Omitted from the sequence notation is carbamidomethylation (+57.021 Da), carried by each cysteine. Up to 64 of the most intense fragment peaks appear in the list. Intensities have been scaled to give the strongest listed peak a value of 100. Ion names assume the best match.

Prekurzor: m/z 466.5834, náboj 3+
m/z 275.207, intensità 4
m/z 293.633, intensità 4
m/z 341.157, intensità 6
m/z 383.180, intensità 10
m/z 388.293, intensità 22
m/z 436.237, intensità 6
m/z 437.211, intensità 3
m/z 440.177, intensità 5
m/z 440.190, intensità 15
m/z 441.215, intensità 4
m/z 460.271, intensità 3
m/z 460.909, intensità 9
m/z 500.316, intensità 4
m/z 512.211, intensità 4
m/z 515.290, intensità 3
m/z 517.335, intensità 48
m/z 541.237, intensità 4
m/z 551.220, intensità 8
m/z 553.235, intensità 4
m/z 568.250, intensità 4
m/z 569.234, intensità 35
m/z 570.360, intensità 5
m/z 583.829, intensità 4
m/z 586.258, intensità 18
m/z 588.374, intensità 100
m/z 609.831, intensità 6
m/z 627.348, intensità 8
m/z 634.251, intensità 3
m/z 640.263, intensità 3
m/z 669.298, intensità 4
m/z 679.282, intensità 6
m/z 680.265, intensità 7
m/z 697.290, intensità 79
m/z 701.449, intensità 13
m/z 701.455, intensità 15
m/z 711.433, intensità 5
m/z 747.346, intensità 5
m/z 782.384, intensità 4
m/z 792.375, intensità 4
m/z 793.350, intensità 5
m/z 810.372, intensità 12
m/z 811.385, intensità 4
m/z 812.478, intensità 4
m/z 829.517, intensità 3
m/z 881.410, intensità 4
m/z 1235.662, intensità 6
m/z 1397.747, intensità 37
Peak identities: 275.207 is y2 | 388.293 is y3 | 517.335 is y4 | 588.374 is y5 | 701.455 is y6 | 829.517 is y7 | 583.829 is y10++ | 627.348 is y11++ | 440.190 is b5 | 569.234 is b6 | 697.290 is b7 | 810.372 is b8 | 881.410 is b9 | 441.215 is b9++ | 500.316 is y4-NH3 | 570.360 is y5-H2O | 812.478 is y7-NH3 | 1235.662 is y11-H2O | 551.220 is b6-H2O | 679.282 is b7-H2O | 680.265 is b7-NH3 | 792.375 is b8-H2O | 793.350 is b8-NH3 | 541.237 is a6 | 669.298 is a7 | 782.384 is a8 | 460.909 is p-NH3+++ | 1397.747 is p
Candidates:
1. GSSHAEQLAELKK	0.99
Mods: none; Formula: C59H100N18O21; Calculated mass: 1396.7310 Da; Share of listed intensity explained: 81%; Cleavages seen: 9 of 12; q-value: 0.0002; Observed mass: 1396.728 Da

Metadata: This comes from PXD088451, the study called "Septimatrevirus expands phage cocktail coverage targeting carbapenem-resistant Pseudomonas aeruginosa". Proteins extracted in SDT buffer at 95°C, FASP digestion with trypsin, peptides extracted with formic acid/acetonitrile into PEG-preloaded vials; nanoLC (RSLC, 2-column, 108 min) DDA on timsTOF HT. Digestion enzyme: trypsin. MS used: timsTOF HT.